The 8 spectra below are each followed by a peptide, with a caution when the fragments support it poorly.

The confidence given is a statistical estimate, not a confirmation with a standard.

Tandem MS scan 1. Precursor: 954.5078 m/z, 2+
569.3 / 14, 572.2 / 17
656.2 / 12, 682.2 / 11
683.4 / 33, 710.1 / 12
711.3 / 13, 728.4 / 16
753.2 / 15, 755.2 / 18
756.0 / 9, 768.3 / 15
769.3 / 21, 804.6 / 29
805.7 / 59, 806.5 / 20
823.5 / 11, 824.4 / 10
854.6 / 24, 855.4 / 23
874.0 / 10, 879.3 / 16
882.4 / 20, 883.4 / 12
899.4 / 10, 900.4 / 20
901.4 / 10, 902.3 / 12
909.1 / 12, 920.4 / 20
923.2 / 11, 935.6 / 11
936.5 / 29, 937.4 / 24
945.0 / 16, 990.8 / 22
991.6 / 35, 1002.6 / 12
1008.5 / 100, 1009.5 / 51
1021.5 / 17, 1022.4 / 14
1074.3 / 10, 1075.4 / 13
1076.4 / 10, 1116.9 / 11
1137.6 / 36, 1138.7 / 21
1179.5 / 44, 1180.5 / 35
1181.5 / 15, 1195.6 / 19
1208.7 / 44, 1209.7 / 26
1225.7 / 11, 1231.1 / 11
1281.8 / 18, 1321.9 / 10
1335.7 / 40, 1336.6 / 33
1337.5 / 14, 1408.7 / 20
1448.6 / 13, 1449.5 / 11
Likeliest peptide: EGEALSIAEPLDGPILQR, 90%
Fragment matches: 569.3 (y(10)++ or b(6)-H2O) | 683.4 (y(6)) | 882.4 (b(9)-H2O) | 883.4 (b(9)-H2O isotope) | 900.4 (b(9)) | 901.4 (b(9) isotope) | 1008.5 (y(9)) | 1009.5 (y(9) isotope) | 1137.6 (y(10)) | 1138.7 (y(10) isotope) | 1208.7 (y(11)) | 1209.7 (y(11) isotope) | 1225.7 (b(12)) | 1408.7 (y(13))

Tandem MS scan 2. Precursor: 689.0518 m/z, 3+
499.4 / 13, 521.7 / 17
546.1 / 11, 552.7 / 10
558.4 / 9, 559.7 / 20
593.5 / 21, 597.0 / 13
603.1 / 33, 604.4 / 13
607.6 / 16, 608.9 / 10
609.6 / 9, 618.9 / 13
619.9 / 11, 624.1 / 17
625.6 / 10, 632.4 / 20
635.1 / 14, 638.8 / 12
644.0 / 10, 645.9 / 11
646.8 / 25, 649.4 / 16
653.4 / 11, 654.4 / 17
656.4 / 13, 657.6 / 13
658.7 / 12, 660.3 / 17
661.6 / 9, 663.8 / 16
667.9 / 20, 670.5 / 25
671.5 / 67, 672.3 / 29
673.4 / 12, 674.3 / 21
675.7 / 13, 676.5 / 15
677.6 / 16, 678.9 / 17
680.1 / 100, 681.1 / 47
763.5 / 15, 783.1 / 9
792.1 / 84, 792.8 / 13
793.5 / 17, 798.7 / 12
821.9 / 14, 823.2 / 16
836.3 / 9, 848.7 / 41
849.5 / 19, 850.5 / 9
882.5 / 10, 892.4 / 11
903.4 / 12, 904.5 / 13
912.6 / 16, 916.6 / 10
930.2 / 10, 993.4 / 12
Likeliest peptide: no reliable match

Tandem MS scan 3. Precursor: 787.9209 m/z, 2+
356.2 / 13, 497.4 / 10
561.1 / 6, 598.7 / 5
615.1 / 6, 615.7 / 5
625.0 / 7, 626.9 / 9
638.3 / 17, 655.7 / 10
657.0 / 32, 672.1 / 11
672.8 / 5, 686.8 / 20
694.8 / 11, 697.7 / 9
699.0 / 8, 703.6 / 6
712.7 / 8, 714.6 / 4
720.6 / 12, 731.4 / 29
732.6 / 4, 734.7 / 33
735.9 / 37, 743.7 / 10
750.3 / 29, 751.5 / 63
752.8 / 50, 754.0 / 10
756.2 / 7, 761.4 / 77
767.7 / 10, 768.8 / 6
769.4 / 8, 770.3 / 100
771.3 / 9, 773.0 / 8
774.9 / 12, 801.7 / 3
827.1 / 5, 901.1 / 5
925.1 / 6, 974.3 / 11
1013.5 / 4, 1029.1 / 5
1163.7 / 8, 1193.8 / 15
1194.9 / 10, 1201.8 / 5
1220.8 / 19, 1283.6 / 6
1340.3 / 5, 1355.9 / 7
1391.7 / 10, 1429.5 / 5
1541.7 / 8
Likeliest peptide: unknown

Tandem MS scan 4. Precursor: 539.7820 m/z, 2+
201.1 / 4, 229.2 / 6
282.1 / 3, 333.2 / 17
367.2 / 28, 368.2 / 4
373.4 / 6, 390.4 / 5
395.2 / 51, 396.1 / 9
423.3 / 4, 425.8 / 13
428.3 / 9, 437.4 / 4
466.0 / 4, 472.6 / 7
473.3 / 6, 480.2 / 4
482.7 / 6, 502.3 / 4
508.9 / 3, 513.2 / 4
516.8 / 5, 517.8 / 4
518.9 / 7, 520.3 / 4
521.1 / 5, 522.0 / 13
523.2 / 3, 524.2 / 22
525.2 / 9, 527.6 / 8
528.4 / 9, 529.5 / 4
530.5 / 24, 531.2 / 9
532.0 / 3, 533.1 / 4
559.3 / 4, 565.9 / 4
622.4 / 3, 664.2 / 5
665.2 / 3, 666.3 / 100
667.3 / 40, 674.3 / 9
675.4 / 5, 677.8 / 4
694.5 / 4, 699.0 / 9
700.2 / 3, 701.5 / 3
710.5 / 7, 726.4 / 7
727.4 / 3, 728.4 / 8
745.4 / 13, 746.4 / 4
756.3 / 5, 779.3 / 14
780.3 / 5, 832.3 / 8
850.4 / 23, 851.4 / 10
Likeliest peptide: EVAIEGFWK, 85%
Fragment matches: 201.1 (a(2)) | 229.2 (b(2)) | 282.1 (b(3)-H2O) | 333.2 (y(2)) | 395.2 (b(4)-H2O) | 396.1 (b(4)-H2O isotope) | 425.8 (y(7)++) | 480.2 (y(3)) | 520.3 (y(4)-NH3) | 524.2 (b(5)-H2O) | 525.2 (b(5)-H2O isotope) | 530.5 (prec-H2O++) | 666.3 (y(5)) | 667.3 (y(5) isotope) | 728.4 (b(7)-H2O) | 779.3 (y(6)) | 780.3 (y(6) isotope) | 850.4 (y(7)) | 851.4 (y(7) isotope)

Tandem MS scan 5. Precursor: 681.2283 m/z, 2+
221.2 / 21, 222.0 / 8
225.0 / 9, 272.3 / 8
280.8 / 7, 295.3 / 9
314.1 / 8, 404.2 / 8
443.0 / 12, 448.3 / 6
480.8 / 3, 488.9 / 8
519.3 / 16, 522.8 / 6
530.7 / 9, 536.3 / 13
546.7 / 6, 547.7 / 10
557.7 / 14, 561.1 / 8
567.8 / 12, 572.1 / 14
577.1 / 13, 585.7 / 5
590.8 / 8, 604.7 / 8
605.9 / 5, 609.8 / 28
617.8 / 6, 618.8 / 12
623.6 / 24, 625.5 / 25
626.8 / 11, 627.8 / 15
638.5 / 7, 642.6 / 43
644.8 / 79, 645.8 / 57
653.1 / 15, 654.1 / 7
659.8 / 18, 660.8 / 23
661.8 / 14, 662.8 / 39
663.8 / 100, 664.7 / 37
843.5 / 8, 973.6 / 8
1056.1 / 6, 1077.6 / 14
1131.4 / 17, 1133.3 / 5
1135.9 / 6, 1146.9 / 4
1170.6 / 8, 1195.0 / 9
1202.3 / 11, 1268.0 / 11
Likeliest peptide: unidentified

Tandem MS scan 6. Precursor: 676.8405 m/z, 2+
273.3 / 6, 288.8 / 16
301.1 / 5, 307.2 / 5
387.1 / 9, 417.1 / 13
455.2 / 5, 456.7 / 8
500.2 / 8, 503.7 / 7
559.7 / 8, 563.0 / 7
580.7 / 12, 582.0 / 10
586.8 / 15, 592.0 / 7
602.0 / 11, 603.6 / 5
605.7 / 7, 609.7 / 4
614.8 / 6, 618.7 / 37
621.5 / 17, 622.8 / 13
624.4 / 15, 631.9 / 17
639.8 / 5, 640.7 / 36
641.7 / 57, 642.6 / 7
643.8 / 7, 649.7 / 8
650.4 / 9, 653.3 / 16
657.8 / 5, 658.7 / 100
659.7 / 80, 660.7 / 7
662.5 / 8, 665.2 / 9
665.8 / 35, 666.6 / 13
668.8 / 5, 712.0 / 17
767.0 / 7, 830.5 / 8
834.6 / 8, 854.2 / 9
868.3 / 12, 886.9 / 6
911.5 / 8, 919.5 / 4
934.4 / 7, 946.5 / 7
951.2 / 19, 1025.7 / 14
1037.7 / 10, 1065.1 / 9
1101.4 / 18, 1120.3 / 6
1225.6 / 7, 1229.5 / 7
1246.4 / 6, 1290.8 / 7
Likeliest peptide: no confident match

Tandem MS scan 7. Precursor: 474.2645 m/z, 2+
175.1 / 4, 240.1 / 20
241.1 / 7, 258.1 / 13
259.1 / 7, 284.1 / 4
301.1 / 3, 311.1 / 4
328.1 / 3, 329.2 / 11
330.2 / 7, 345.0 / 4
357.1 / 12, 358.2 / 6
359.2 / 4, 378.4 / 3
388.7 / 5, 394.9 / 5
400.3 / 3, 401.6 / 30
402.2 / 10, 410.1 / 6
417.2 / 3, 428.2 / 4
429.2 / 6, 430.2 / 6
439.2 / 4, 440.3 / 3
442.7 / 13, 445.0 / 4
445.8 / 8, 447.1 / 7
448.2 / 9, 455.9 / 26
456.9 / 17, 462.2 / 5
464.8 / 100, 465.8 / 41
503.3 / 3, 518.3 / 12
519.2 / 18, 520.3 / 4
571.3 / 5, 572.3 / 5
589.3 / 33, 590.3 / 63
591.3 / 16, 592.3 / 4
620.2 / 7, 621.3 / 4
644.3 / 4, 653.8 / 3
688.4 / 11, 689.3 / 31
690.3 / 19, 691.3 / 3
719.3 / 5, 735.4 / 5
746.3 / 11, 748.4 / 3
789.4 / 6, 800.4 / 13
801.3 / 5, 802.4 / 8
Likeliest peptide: unknown

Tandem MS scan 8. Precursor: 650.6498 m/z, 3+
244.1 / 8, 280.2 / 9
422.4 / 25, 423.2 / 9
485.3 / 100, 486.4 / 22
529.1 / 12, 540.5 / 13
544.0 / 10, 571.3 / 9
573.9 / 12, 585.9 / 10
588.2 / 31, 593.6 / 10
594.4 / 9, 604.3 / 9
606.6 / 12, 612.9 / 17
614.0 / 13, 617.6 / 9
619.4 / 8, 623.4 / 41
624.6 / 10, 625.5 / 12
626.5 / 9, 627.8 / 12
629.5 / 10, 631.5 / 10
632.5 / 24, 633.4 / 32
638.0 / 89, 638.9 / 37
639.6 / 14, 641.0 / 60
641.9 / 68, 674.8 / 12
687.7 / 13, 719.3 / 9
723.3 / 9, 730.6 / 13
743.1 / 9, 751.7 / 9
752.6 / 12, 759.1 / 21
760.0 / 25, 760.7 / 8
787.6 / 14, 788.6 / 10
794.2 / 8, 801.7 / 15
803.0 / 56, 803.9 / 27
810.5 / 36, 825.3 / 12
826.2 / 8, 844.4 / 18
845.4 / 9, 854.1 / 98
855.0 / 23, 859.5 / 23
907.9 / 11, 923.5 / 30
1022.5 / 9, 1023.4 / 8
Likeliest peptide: NEGFQTVSFHQLDVSNK, 98%
Fragment matches: 244.1 (b(2) or y(2)-NH3) | 588.2 (y(10)++) | 825.3 (y(14)++) | 854.1 (y(15)++)

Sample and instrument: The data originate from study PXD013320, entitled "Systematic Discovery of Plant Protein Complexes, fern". Species: Ceratopteris richardii. Proteolysis was carried out with trypsin. Acquired on Orbitrap Fusion. Fragment masses are of low resolution, good to about 0.5 m/z.